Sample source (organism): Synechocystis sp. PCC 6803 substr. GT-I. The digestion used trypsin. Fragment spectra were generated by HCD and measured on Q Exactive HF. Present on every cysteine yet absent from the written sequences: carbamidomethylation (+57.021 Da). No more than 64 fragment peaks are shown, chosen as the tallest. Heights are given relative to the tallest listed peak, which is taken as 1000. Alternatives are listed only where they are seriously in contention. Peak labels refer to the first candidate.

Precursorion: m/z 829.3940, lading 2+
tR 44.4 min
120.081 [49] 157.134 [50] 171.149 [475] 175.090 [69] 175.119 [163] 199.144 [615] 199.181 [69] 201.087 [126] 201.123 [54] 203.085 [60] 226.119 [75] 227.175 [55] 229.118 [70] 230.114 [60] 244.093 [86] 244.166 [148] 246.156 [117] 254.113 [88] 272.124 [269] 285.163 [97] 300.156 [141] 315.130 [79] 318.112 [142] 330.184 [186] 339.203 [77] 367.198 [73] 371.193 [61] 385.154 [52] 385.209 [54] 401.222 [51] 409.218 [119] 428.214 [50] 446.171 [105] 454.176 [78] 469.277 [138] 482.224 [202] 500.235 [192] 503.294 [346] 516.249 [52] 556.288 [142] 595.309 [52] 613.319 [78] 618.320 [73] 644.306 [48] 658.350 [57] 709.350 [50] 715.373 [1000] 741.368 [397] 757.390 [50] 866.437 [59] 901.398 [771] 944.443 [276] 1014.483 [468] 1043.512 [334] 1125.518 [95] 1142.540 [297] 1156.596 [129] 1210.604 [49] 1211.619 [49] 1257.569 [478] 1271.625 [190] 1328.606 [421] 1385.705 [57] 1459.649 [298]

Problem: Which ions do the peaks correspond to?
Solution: 175.119: y1; 246.156: y2; 409.218: y3; 556.288: y4; 741.368: y6; 901.398: y7; 1014.483: y8; 1142.540: y9; 1257.569: y10; 1328.606: y11; 1459.649: y12; 199.144: b2; 330.184: b3; 401.222: b4; 516.249: b5; 644.306: b6; 757.390: b7; 1125.518: y9-NH3; 171.149: a2; 175.090: MA-CO internal; 203.085: MA internal; 244.093: DQ internal; 315.130: ADQ internal; 318.112: MAD internal; 428.214: ADQL internal; 446.171: MADQ internal; 120.081: imm F

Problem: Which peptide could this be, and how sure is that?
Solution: VVMADQLCGQFYAR (0.99)

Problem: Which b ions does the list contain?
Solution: b2, b3, b4, b5, b6 and b7.

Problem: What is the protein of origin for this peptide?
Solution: Sll1775 protein (sll1775, P73619), residues 658 to 671.

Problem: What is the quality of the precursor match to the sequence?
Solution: Calc. m/z 829.3949, error -1.1 ppm.